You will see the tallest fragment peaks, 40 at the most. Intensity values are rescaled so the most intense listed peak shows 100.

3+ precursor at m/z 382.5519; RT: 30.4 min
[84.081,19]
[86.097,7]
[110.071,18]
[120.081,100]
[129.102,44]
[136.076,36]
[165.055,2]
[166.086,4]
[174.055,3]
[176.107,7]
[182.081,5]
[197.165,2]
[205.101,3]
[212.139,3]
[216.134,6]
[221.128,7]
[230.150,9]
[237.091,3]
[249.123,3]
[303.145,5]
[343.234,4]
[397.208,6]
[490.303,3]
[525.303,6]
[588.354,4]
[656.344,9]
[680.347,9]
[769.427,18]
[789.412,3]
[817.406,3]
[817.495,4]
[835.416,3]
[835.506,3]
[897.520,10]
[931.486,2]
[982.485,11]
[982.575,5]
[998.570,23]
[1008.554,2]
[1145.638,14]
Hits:
1. FTKIMKSKY (prob. 99%)
Mods: none
Formula: C54H88N12O13S
Theoretical neutral mass: 1144.6315 Da
Error: +2.1 ppm
Bond coverage: 7 of 8
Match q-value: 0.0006
Protein: Phospholipase D1 (PLD1, Q13393)
Species: Homo sapiens
Order not fixed by the main ion series: S7-K8
Peak identities: Imm-K-NH3 (84.081) | Imm-L/I (86.097) | Imm-F (120.081) | Imm-Y (136.076) | y1 (182.081) | int TK-H2O (212.139) | int KS (216.134) | a2 (221.128) | int TK (230.150) | b2 (249.123) | int TKI (343.234) | y3 (397.208) | b4 (490.303) | y4 (525.303) | y5 (656.344) | y6 (769.427) | y7 (897.520) | y8 (998.570) | precursor (1145.638)

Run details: Species listed for the study: Homo sapiens and Human immunodeficiency virus 1. Experimental condition: strain: CD4.221-C*12:02; material: B lymphoblastoid cells; treatment: HIV-1 NL4-3 PolV472A infection; genotype: virus Pol V472A mutant; time: 3 days post infection; extract: HLA class I peptides (W6/32 immunoprecipitation); fraction: odd fraction pool. No digest: the peptides were measured without adding a protease. The mass spectrometer used for acquisition was Q Exactive HF.